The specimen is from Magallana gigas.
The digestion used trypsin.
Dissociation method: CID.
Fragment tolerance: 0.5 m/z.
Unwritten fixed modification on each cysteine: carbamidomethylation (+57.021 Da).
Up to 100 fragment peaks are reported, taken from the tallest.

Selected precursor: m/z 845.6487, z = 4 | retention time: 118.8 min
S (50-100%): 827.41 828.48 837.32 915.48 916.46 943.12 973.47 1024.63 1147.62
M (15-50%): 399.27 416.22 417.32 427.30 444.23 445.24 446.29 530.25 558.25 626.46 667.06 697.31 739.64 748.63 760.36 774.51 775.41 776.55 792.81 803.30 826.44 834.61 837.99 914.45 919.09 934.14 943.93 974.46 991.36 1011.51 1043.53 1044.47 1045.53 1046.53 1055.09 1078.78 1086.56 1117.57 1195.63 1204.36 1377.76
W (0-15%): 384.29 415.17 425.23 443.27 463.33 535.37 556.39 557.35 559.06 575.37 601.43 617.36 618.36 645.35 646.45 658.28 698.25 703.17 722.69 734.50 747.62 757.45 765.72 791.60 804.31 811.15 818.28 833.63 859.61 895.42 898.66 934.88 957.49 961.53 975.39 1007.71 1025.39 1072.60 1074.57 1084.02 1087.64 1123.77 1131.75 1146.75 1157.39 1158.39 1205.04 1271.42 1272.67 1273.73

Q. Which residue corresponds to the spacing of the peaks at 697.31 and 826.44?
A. The gap is 129.13, which matches glutamate (E), residue mass 129.04.

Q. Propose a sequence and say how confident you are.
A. YENKPNICVTLYGDGAANQGQLFEAYNMAK
Certainty: almost certain, 99%

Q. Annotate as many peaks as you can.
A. 445.24 is y4-H2O+ | 446.29 is y4-H2O+ isotope | 463.33 is y4+ | 535.37 is b4+ | 626.46 is y5+ | 667.06 is b11++ | 697.31 is y6+ | 698.25 is y6+ isotope | 748.63 is b12++ | 826.44 is y7+ | 834.61 is b14++ | 898.66 is b16++ | 914.45 is y17++ | 934.14 is b17++ or y18-H2O++ | 943.12 is y18++ | 973.47 is y8+ | 974.46 is y8+ isotope | 1024.63 is y19++ | 1055.09 is b19++ | 1086.56 is y9+ | 1087.64 is y9+ isotope | 1131.75 is y21++ | 1147.62 is b21++ | 1204.36 is b22++ | 1377.76 is b25++